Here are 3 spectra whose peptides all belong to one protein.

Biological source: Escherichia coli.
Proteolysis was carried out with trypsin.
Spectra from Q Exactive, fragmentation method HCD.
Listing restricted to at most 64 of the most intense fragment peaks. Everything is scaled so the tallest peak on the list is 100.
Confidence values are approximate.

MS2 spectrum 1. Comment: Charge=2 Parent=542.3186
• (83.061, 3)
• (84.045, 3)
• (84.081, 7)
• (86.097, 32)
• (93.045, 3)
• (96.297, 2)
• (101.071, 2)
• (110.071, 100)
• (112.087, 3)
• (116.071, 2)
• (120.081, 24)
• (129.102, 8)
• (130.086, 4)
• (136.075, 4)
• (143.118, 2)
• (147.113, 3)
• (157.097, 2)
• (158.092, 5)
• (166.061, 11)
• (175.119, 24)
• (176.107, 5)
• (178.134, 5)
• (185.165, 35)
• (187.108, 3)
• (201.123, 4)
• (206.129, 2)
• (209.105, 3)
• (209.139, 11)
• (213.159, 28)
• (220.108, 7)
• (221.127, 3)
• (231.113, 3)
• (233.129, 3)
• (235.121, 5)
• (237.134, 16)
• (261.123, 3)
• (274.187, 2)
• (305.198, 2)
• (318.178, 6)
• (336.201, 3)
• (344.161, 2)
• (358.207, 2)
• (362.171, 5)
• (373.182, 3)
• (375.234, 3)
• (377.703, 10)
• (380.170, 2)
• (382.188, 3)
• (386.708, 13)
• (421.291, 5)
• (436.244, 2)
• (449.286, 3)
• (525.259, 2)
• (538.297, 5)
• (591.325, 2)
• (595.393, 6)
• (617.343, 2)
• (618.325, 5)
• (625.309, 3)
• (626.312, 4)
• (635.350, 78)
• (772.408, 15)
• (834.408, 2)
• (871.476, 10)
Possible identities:
#1 LVVHPYTVR (confident, 99%)
Fragment matches: y1 +R at 175.119, y2 +V at 274.187, y3 +T at 375.234, y4 +Y at 538.297, y5 +P at 635.350, y5++ at 318.178, y6 +H at 772.408, y6++ at 386.708, y7 +V at 871.476, y7++ at 436.244, b2 +LV at 213.159, b4 +VH at 449.286, y1-NH3 at 158.092, y3-NH3 at 358.207, y5-H2O at 617.343, y5-NH3 at 618.325, y6-H2O++ at 377.703, a2 at 185.165, a4 at 421.291, internal TV at 201.123, internal VH-CO at 209.139, internal PY-CO at 233.129, internal HP at 235.121, internal VH at 237.134, internal PY at 261.123, internal VVH at 336.201, internal PYT-H2O at 344.161, internal PYT at 362.171, imm. L/I at 86.097, imm. H at 110.071, imm. R-NH3 at 112.087, imm. Y at 136.075

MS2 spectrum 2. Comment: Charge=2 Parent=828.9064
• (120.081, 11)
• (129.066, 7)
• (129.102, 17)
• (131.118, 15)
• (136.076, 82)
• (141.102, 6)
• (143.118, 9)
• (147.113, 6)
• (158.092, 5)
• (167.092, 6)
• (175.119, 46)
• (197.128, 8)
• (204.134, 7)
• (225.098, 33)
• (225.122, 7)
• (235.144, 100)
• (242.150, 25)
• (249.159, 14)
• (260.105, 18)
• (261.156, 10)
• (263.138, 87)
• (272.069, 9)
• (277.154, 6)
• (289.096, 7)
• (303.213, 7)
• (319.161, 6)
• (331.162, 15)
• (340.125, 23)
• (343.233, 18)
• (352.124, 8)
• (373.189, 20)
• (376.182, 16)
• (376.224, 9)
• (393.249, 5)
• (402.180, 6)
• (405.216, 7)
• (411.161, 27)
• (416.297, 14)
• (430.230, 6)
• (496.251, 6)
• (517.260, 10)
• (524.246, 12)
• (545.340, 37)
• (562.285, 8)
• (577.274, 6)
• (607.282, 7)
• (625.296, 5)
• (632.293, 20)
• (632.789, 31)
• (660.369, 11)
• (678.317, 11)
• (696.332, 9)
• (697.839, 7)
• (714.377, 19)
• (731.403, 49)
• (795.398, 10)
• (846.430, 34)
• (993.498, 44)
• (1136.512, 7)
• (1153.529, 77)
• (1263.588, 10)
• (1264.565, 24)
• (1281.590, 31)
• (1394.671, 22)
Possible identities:
#1 VYLQC(+57.02)FDADELKR (confident, 99%)
Fragment matches: y1 +R at 175.119, y2 +K at 303.213, y3 +L at 416.297, y4 +E at 545.340, y5 +D at 660.369, y6 +A at 731.403, y7 +D at 846.430, y8 +F at 993.498, y9 +C(+57.02) at 1153.529, y10 +Q at 1281.590, y11 +L at 1394.671, y11++ at 697.839, b2 +VY at 263.138, b3 +L at 376.224, y1-NH3 at 158.092, y6-NH3 at 714.377, y9-NH3 at 1136.512, y10-NH3 at 1264.565, y10-H2O++ at 632.293, y10-NH3++ at 632.789, a2 at 235.144, internal LQ at 242.150, internal YL-CO at 249.159, internal YL at 277.154, internal QC(+57.02) at 289.096, internal LQC(+57.02) at 402.180, internal YLQ at 405.216, imm. F at 120.081, imm. Y at 136.076

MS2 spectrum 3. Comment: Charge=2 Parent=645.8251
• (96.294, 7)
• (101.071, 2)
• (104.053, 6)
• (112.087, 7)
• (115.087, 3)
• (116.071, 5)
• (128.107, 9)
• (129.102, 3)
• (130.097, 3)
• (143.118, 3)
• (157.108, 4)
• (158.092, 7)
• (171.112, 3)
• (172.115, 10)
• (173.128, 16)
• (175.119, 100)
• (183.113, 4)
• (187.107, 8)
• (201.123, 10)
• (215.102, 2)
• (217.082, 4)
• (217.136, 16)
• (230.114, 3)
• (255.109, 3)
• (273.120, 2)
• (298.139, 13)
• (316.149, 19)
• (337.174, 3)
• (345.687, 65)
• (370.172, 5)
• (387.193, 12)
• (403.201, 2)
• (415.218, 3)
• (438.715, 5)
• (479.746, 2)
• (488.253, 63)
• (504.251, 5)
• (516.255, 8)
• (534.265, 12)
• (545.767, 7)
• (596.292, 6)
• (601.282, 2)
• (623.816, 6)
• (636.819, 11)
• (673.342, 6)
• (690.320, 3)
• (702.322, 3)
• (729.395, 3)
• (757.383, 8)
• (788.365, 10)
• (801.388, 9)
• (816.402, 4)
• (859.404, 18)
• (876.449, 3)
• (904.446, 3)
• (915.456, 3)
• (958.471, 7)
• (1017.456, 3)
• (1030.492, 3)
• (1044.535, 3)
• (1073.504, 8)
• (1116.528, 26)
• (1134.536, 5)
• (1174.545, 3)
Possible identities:
#1 VTDVADRFPDR (confident, 99%)
Fragment matches: y1 +R at 175.119, y4 +FPD at 534.265, y5++ +R at 345.687, y6++ +D at 403.201, y7++ +A at 438.715, y8++ +V at 488.253, y9++ +D at 545.767, y10++ +T at 596.292, b2 +VT at 201.123, b3 +D at 316.149, b4 +V at 415.218, b6 +AD at 601.282, b7 +R at 757.383, b8 +F at 904.446, b10 +PD at 1116.528, y1-H2O at 157.108, y1-NH3 at 158.092, y2-NH3 at 273.120, y3-NH3 at 370.172, y4-H2O at 516.255, y5-NH3 at 673.342, y5-NH3++ at 337.174, y6-NH3 at 788.365, y7-NH3 at 859.404, y8-NH3 at 958.471, y9-NH3 at 1073.504, y10-NH3 at 1174.545, b2-H2O at 183.113, b3-H2O at 298.139, a2 at 173.128, parent-H2O++ at 636.819, internal VA-CO at 143.118, internal VA at 171.112, internal DV-CO at 187.107, internal DV at 215.102, internal TD at 217.082, imm. R-NH3 at 112.087

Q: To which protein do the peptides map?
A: Glycerophosphodiester phosphodiesterase, periplasmic (glpQ, P09394).

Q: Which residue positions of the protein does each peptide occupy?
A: VTDVADRFPDR (85-95), VYLQCFDADELKR (205-217), LVVHPYTVR (308-316).

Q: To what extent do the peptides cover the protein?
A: The covered part amounts to 33 of 358 residues (9%).